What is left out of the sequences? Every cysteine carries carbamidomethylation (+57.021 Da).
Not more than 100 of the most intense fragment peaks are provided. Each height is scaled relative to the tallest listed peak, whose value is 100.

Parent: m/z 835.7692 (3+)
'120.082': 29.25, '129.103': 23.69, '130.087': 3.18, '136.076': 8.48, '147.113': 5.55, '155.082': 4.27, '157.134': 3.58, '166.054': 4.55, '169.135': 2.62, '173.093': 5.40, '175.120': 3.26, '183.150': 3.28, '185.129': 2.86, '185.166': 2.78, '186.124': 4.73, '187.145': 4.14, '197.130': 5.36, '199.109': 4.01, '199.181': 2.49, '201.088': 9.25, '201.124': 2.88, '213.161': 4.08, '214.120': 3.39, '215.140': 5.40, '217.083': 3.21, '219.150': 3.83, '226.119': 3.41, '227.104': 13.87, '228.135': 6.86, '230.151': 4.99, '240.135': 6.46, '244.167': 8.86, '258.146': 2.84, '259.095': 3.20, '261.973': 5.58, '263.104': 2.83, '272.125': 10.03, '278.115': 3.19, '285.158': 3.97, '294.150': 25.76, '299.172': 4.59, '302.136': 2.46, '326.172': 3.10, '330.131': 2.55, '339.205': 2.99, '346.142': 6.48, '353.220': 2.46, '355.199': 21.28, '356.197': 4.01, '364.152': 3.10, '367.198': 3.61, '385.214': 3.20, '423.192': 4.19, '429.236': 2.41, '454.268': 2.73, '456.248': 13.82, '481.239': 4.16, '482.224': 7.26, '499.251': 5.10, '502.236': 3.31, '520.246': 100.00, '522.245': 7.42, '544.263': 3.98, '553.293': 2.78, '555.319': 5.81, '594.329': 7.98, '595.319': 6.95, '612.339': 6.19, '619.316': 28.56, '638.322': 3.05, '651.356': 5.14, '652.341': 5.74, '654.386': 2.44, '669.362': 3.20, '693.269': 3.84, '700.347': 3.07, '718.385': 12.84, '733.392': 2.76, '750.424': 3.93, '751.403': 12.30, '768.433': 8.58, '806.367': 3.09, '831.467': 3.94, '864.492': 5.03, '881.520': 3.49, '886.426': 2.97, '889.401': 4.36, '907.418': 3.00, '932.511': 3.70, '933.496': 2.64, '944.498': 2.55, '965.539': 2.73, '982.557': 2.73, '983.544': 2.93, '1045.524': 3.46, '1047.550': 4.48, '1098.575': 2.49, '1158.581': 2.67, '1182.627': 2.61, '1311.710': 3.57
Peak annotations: y1 +M(+15.99) (166.054); y2 +K (294.150); y3 +E (423.192); y4 +P (520.246); y5 +V (619.316); y6 +V (718.385); y7 +L (831.467); y8 +T (932.511); y9 +D (1047.550); b2 +EA (201.088); b3 +A (272.125); b4 +L (385.214); b5 +N (499.251); b6 +L (612.339); b7 +G (669.362); b8 +V (768.433); b9 +L (881.520); b10 +T (982.557); b12 +AE (1182.627); y2-CH4SO (230.151); y4-CH4SO (456.248); y4-H2O (502.236); y5-CH4SO (555.319); y6-CH4SO (654.386); y9-CH4SO (983.544); b4-H2O (367.198); b5-H2O (481.239); b5-NH3 (482.224); b6-H2O (594.329); b6-NH3 (595.319); b7-H2O (651.356); b7-NH3 (652.341); b8-H2O (750.424); b8-NH3 (751.403); b9-NH3 (864.492); b10-NH3 (965.539); a2 (173.093); internal AL-CO (157.134); internal VP-CO (169.135); internal AL (185.129); internal VL-CO (185.166); internal LT-CO (187.145); internal VP (197.130); internal PE-CO (199.109); internal VL (213.161); internal LT (215.140); internal DT (217.083); internal PE (227.104); internal LN (228.135); internal EK-H2O (240.135); internal EK (258.146); internal EE (259.095); internal FD (263.104); internal NLG (285.158); internal ALN (299.172); internal TAE (302.136); internal VPE (326.172); internal AEE (330.131); internal FDT-H2O (346.142); internal PEK (355.199); internal FDT (364.152); internal DTLV (429.236); internal VPEK (454.268); F immonium (120.082)
Proposed peptide: EAALNLGVLTAEEFDTLVVPEKM(+15.99)
Estimated confidence: 0.99
Explained intensity: 76%
Cleavages seen: 19 of 22
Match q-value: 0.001
Precursor neutral mass: 2504.286 Da
Specificity: one end was not made by the enzyme
Order not fixed by the main ion series: E1-A2, A11-E12, E13-F14

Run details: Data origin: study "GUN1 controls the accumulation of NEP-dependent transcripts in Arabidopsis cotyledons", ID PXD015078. The sample was taken from Arabidopsis thaliana. Experimental condition: strain: Col-0; genotype: wild type; material: seedlings (cotyledons); treatment: none (no lincomycin); time: 6 days after sowing; extract: soluble protein fraction. Protease for the digest: trypsin. Instrument for these spectra: Q Exactive.